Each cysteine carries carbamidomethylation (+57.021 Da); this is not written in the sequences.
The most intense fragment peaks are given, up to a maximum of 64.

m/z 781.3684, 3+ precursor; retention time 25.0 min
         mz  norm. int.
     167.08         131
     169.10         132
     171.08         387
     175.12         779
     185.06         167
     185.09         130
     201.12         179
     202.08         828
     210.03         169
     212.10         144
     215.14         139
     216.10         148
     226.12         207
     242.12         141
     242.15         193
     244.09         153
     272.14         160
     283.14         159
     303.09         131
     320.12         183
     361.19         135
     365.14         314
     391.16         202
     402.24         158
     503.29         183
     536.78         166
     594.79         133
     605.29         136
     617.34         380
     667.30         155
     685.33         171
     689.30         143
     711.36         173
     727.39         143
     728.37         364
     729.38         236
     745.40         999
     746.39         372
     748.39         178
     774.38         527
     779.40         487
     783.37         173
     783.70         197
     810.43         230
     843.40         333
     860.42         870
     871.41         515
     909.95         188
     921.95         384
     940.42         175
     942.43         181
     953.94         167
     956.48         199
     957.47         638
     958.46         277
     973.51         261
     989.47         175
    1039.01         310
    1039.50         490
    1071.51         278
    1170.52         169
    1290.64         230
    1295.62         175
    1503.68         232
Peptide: SNYATM(+15.99)RPDSTEIDQNTINR, 99%
Mods: oxidation on M6
Formula: C94H152N30O38S
Calculated mass: 2341.0605 Da
Error: +9.8 ppm
Backbone bonds with an ion: 11 of 19
Organism: Cavia porcellus
Precursor neutral mass: 2341.083 Da
Ions assigned:
- 175.12: y1
- 402.24: y3
- 503.29: y4
- 617.34: y5
- 745.40: y6
- 860.42: y7
- 973.51: y8
- 1290.64: y11
- 953.94: y16++
- 989.47: y17++
- 202.08: b2
- 365.14: b3
- 272.14: y2-NH3
- 727.39: y6-H2O
- 728.37: y6-NH3
- 843.40: y7-NH3
- 956.48: y8-NH3
- 921.95: y16-CH4SO++
- 957.47: y17-CH4SO++
- 185.06: b2-NH3
- 320.12: int. ATM(+15.99)

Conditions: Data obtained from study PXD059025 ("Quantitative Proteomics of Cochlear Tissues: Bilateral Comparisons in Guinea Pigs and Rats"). Organisms in this study: Rattus norvegicus and Cavia porcellus. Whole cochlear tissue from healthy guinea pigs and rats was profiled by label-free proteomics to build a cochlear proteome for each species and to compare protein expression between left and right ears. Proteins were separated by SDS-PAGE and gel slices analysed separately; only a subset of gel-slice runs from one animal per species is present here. Recorded for this sample: run type: fraction series; material: cochlea (whole tissue); health: healthy; extract: SDS-PAGE in-gel trypsin digest; fraction: gel slice 2. The peptides come from proteins digested with trypsin. Which instrument and fragmentation? Q Exactive and HCD.